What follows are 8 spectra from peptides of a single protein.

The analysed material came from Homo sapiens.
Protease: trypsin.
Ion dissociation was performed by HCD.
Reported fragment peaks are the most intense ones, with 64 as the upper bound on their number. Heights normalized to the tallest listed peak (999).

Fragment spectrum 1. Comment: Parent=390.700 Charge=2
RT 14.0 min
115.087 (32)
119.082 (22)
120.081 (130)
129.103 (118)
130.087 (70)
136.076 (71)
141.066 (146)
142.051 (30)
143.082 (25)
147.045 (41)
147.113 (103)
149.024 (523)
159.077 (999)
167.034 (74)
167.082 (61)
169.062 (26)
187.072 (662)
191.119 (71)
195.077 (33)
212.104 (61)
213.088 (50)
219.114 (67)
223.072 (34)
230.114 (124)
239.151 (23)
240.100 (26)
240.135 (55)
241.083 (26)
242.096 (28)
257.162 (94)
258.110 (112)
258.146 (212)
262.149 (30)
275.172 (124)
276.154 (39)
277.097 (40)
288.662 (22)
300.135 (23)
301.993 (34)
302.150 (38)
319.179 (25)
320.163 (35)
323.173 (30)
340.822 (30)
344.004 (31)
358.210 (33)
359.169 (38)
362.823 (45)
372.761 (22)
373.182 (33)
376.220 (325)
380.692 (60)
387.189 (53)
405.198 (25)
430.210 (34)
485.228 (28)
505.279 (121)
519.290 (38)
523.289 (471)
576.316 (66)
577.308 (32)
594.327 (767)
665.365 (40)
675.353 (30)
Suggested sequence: DAAFTQK [very strong]
Peak assignments: int(AA-CO) at 115.087, imm F at 120.081, y1-H2O at 129.103, y1-NH3 at 130.087, int(AA) at 143.082, y1 at 147.113, a2 at 159.077, b2-H2O at 169.062, b2 at 187.072, int(AF-CO) at 191.119, int(AF) at 219.114, a3 at 230.114, b3-H2O at 240.100, y2-H2O at 257.162, b3 at 258.110, y2-NH3 at 258.146, y4++ at 262.149, y2 at 275.172, y5-H2O++ at 288.662, int(AFT-H2O) at 302.150, int(AFT) at 320.163, y3-H2O at 358.210, y3 at 376.220, y4-H2O at 505.279, y4 at 523.289, y5-H2O at 576.316, y5 at 594.327, y6 at 665.365

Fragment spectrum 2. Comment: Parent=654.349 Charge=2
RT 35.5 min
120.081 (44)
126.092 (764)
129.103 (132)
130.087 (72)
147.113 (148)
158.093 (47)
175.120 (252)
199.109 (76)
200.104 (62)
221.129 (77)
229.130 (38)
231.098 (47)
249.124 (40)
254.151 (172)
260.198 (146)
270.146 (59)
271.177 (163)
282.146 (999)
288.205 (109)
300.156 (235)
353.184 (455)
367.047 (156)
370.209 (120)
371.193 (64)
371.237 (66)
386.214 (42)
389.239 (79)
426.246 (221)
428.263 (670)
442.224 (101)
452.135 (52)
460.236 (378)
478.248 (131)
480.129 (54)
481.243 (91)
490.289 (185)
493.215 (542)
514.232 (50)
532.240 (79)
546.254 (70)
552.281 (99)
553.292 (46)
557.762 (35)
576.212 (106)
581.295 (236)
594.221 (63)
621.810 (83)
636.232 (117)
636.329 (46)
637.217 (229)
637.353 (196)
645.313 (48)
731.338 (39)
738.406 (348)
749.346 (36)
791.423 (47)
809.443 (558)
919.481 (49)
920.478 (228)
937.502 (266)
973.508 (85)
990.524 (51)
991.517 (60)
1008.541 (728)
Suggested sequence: (+42.01)-EKAQATFTEIK [very strong]
Peak assignments: imm F at 120.081, y1-H2O at 129.103, y1-NH3 at 130.087, y1 at 147.113, int(AQ) at 200.104, int(TF-CO) at 221.129, int(TE) at 231.098, int(TF) at 249.124, y2 at 260.198, b2-H2O at 282.146, b2 at 300.156, b3-H2O at 353.184, b3 at 371.193, y3 at 389.239, b8++ at 460.236, b4-H2O at 481.243, y4 at 490.289, b5-H2O at 552.281, b10++ at 581.295, y5 at 637.353, y6 at 738.406, y7 at 809.443, y8-NH3 at 920.478, y8 at 937.502, y9-H2O at 990.524, y9-NH3 at 991.517, y9 at 1008.541

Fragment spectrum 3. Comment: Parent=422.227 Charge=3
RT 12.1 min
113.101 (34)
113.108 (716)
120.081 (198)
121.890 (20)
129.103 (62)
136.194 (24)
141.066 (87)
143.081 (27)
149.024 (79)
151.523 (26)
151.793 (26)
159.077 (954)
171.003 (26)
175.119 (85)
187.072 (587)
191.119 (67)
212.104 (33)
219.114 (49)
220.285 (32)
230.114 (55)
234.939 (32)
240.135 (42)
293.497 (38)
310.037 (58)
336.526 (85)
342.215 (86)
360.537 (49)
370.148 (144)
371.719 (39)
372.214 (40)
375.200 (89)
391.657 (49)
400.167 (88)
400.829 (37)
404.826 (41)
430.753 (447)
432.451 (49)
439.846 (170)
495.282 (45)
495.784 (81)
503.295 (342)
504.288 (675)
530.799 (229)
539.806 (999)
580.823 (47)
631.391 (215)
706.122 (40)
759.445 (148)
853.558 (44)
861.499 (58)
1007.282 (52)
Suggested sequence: DAAFTQKKAER [very strong]
Peak assignments: imm F at 120.081, int(AA) at 143.081, a2 at 159.077, y1 at 175.119, b2 at 187.072, int(AF-CO) at 191.119, int(AF) at 219.114, a3 at 230.114, y8+++ at 336.526, y6-NH3++ at 371.719, y3 at 375.200, y7++ at 430.753, y8-H2O++ at 495.282, y4 at 503.295, y8++ at 504.288, y9-H2O++ at 530.799, y9++ at 539.806, y5 at 631.391, y6 at 759.445

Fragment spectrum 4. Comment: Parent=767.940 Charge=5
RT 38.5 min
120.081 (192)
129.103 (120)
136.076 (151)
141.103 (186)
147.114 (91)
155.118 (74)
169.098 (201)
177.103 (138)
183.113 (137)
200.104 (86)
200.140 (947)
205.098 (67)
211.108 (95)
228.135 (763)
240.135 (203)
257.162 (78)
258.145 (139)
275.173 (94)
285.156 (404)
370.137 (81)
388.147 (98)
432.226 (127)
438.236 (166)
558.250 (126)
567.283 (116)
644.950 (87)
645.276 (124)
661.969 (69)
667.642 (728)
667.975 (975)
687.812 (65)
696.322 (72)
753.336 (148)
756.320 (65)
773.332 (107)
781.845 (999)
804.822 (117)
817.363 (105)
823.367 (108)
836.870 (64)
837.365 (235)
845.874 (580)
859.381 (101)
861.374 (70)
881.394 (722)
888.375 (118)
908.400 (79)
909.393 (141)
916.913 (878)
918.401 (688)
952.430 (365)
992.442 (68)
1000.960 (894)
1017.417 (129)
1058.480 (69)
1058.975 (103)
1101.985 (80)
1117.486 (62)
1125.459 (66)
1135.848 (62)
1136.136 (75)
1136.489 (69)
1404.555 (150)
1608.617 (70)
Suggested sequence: NLGFGGGSEENKEEGGASDPAAAQGMTREEYEEYQK [very strong]
Peak assignments: imm F at 120.081, y1-H2O at 129.103, imm Y at 136.076, int(PA-CO) at 141.103, y1 at 147.114, int(PA) at 169.098, int(GF-CO) at 177.103, int(AQ) at 200.104, a2 at 200.140, int(GF) at 205.098, b2-NH3 at 211.108, b2 at 228.135, int(PAA) at 240.135, a3 at 257.162, y2-NH3 at 258.145, y2 at 275.173, b3 at 285.156, b4 at 432.226, y3 at 438.236, y4 at 567.283, y17+++ at 667.642, y17+++ isotope at 667.975, y10++ at 687.812, y5 at 696.322, b15++ at 753.336, b16-NH3++ at 773.332, b16++ at 781.845, b17++ at 817.363, y13-H2O++ at 836.870, y13-NH3++ at 837.365, y13++ at 845.874, y6 at 859.381, y14++ at 881.394, y15-NH3++ at 908.400, b19-H2O++ at 909.393, y15++ at 916.913, b19++ at 918.401, y16++ at 952.430, y17-NH3++ at 992.442, y17++ at 1000.960, y18++ at 1058.480, y18++ isotope at 1058.975, y19++ at 1101.985, y8 at 1117.486

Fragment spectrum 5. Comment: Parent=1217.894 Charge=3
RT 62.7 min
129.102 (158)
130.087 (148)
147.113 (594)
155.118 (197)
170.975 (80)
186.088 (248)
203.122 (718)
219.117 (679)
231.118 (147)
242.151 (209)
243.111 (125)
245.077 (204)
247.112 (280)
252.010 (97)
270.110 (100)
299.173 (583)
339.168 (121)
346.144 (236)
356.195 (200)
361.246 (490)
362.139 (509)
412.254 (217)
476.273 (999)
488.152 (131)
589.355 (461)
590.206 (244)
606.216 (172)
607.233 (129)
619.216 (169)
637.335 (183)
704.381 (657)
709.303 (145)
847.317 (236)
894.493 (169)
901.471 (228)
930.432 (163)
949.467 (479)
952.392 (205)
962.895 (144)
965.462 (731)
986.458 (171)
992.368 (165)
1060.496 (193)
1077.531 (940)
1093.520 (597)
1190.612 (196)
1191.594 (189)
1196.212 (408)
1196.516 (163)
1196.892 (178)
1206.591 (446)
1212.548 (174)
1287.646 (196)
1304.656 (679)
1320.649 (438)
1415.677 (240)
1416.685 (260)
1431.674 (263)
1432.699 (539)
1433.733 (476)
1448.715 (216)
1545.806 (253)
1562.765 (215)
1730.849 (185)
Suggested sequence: M(+15.99)VDEDQEEEEDKDSILGQIQNLQNMDLDTIK [very strong]
Peak assignments: y1-H2O at 129.102, y1-NH3 at 130.087, y1 at 147.113, int(GQ) at 186.088, a2 at 219.117, int(QI) at 242.151, int(QN) at 243.111, int(DE) at 245.077, b2 at 247.112, int(LGQ) at 299.173, int(IQN) at 356.195, y3 at 361.246, b3 at 362.139, int(ILGQ) at 412.254, y4 at 476.273, y5 at 589.355, b5 at 606.216, y6 at 704.381, y8 at 949.467, b16-H2O++ at 952.392, b8 at 992.368, y9-NH3 at 1060.496, y9 at 1077.531, y10 at 1190.612, y11-NH3 at 1287.646, y11 at 1304.656, y12-NH3 at 1415.677, y12-NH3 isotope at 1416.685, y12 at 1432.699, y13 at 1545.806

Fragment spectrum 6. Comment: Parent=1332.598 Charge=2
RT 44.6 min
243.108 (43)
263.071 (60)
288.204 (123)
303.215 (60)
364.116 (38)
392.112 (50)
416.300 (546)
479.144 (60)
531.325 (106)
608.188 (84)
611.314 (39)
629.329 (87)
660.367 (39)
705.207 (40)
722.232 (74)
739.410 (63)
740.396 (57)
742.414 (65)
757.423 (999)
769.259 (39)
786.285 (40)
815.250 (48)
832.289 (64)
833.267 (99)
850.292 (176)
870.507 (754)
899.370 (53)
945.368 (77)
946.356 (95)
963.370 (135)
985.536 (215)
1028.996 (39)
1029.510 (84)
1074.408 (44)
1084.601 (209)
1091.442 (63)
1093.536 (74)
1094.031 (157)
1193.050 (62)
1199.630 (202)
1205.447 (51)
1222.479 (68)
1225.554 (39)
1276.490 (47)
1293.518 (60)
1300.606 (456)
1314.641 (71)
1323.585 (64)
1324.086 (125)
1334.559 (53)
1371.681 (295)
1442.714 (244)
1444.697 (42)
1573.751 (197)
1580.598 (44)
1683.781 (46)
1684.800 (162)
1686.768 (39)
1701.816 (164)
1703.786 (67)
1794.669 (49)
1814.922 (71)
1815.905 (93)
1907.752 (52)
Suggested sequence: SEM(+15.99)DENQIQMAGDDVDLPEDLRK [very strong]
Peak assignments: int(NQ) at 243.108, int(M(+15.99)D) at 263.071, y2 at 303.215, b3 at 364.116, int(EM(+15.99)D) at 392.112, y3 at 416.300, b4 at 479.144, y4 at 531.325, b5 at 608.188, int(PEDLR) at 611.314, y5 at 660.367, b6-NH3 at 705.207, b6 at 722.232, y6-H2O at 739.410, y6-NH3 at 740.396, y6 at 757.423, b7-H2O at 832.289, b7-NH3 at 833.267, b7 at 850.292, y7 at 870.507, b8-CH4SO at 899.370, b8-H2O at 945.368, b8-NH3 at 946.356, b8 at 963.370, y8 at 985.536, y18++ at 1028.996, b9-NH3 at 1074.408, y9 at 1084.601, b9 at 1091.442, y19++ at 1093.536, y19++ isotope at 1094.031, y10 at 1199.630, b10-NH3 at 1205.447, b10 at 1222.479, b11-NH3 at 1276.490, b11 at 1293.518, y11 at 1314.641, precursor-H2O++ at 1323.585, precursor-NH3++ at 1324.086, y12 at 1371.681, y13 at 1442.714, y14 at 1573.751, b14 at 1580.598, y15-NH3 at 1684.800, y15 at 1701.816, b16 at 1794.669, y16 at 1814.922, b17 at 1907.752

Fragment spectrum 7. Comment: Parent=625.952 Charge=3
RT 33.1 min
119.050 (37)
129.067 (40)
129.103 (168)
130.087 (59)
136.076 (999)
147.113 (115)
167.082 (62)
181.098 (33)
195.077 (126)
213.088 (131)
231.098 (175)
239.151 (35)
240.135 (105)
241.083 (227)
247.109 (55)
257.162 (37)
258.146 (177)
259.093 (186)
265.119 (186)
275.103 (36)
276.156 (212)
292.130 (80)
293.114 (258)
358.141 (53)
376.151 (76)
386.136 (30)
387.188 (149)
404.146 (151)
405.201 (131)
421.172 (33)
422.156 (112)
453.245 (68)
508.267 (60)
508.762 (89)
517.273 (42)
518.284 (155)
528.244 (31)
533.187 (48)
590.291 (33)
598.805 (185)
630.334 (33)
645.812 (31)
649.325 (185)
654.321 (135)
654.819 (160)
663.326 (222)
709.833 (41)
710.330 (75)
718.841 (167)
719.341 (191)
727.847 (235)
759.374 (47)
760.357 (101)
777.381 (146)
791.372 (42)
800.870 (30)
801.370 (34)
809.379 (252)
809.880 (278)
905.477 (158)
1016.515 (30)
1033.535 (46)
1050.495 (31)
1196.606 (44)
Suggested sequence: EEYEEYQKQMIEEK [very strong]
Peak assignments: y1-H2O at 129.103, y1-NH3 at 130.087, imm Y at 136.076, y1 at 147.113, a2 at 231.098, b2-H2O at 241.083, int(QK) at 257.162, y2-H2O at 258.146, b2 at 259.093, int(EY-CO) at 265.119, int(EY-H2O) at 275.103, y2 at 276.156, int(YQ) at 292.130, int(EY) at 293.114, y3-H2O at 387.188, b3-H2O at 404.146, y3 at 405.201, int(EYQ) at 421.172, b3 at 422.156, y7++ at 453.245, y8-H2O++ at 508.267, y8-NH3++ at 508.762, y8++ at 517.273, y4 at 518.284, b4-H2O at 533.187, y9-NH3++ at 590.291, y9++ at 598.805, y5 at 649.325, y10-H2O++ at 654.321, y10-NH3++ at 654.819, y10++ at 663.326, y11-H2O++ at 718.841, y11-NH3++ at 719.341, y11++ at 727.847, y6-H2O at 759.374, y6-NH3 at 760.357, y6 at 777.381, y12-NH3++ at 800.870, y12-NH3++ isotope at 801.370, y12++ at 809.379, y12++ isotope at 809.880, y7 at 905.477, y8-NH3 at 1016.515, y8 at 1033.535, y9 at 1196.606

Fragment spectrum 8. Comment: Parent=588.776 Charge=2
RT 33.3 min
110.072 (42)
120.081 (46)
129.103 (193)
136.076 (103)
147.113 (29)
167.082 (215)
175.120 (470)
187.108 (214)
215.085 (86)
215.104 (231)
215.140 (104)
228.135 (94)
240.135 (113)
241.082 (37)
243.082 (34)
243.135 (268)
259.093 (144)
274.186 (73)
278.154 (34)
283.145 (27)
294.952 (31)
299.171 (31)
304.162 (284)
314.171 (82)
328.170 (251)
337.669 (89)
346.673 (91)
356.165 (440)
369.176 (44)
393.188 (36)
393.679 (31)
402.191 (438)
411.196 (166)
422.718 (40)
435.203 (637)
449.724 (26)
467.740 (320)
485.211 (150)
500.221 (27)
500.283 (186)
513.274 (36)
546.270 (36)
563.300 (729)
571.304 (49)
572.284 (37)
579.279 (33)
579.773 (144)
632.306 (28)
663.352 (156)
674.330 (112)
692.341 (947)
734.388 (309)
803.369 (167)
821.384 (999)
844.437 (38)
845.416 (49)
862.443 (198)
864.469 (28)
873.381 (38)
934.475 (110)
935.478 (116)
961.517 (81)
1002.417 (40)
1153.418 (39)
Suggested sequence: (-17.03)-QMIEEKMER [very strong]
Peak assignments: y1 at 175.120, a2 at 215.085, int(IE-CO) at 215.140, int(EE-H2O) at 241.082, b2 at 243.082, int(IE) at 243.135, int(EE) at 259.093, y2 at 304.162, a3 at 328.170, y5-H2O++ at 337.669, y5++ at 346.673, b3 at 356.165, y6-H2O++ at 402.191, y6++ at 411.196, y3 at 435.203, y7++ at 467.740, b4 at 485.211, y4-NH3 at 546.270, y4 at 563.300, precursor-H2O++ at 579.773, y5-H2O at 674.330, y5 at 692.341, y6-H2O at 803.369, y6 at 821.384, b7 at 873.381, y7 at 934.475, y7 isotope at 935.478, b8 at 1002.417

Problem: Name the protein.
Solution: Complexin-4 (CPLX4, Q7Z7G2).

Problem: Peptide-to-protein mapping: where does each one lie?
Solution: NLGFGGGSEENKEEGGASDPAAAQGMTREEYEEYQK (15-50), EEYEEYQKQMIEEK (43-56), QMIEEKMER (51-59), DAAFTQK (60-66), DAAFTQKKAER (60-70), SEMDENQIQMAGDDVDLPEDLRK (86-108), MVDEDQEEEEDKDSILGQIQNLQNMDLDTIK (109-139), EKAQATFTEIK (140-150).

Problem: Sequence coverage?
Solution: Covered residues: 121/160 (76%).